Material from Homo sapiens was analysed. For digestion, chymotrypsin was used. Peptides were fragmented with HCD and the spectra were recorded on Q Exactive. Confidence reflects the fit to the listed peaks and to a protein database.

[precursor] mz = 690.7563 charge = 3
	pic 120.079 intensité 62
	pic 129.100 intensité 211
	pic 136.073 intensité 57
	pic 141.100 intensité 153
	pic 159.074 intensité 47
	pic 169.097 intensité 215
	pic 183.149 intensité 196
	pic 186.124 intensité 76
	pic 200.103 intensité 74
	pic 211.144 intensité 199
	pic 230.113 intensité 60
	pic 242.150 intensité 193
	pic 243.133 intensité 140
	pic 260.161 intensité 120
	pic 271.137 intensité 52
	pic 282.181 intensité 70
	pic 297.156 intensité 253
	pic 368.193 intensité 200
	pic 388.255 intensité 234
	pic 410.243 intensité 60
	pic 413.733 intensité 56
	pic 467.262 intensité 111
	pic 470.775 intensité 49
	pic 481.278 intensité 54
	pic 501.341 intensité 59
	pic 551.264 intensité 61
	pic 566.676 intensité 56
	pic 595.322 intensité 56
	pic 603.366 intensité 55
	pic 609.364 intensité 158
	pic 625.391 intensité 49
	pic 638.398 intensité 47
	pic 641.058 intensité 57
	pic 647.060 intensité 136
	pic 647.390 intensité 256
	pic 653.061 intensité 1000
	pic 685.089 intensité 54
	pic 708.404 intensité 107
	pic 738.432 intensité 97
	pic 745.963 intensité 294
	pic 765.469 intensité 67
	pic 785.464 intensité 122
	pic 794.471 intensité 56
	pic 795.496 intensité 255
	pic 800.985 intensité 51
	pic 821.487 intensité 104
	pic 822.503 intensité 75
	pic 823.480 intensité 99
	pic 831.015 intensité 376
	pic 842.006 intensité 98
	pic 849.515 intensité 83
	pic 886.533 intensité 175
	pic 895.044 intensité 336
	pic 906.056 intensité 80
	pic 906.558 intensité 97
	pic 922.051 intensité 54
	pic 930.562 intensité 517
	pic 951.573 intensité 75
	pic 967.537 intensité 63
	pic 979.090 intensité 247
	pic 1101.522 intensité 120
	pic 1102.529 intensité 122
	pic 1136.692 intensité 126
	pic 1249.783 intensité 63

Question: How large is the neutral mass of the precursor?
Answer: 2069.247 Da, which is the difference m/z − 1.00728 multiplied by 3.

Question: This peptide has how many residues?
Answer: Residues: 20.

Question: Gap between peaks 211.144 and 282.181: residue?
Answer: Peak-to-peak difference 71.037; matches alanine (A), residue mass 71.037.

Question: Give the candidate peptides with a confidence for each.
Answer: IPAQAVGAIIGKKGQHIKQL (firm, 99%)

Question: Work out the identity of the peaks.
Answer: 653.061 y(19)+++, 930.562 y(18)++, 831.015 y(16)++, 895.044 y(17)++, 745.963 y(14)++, 795.496 y(15)++, 297.156 PAQ internal, 979.090 y(19)++, 388.255 y(3), 169.097 PA internal, 368.193 PAQA internal, 211.144 b(2), 183.149 a(2), 242.150 y(2)-H2O, 886.533 y(17)-NH3++, 243.133 y(2)-NH3, 1136.692 y(10), 785.464 b(16)++, 260.161 y(2), 467.262 PAQAV internal, 708.404 b(8), 821.487 b(9), 823.480 y(7), 842.006 b(17)++, 906.558 b(18)++ isotope, 906.056 b(18)++, 186.124 GK internal, 822.503 y(16)-NH3++, 951.573 y(8), 200.103 AQ internal, 282.181 b(3), 1249.783 y(11), 410.243 b(4), 501.341 y(4), 481.278 b(5), 922.051 y(18)-NH3++, 625.391 y(11)++, 638.398 y(5)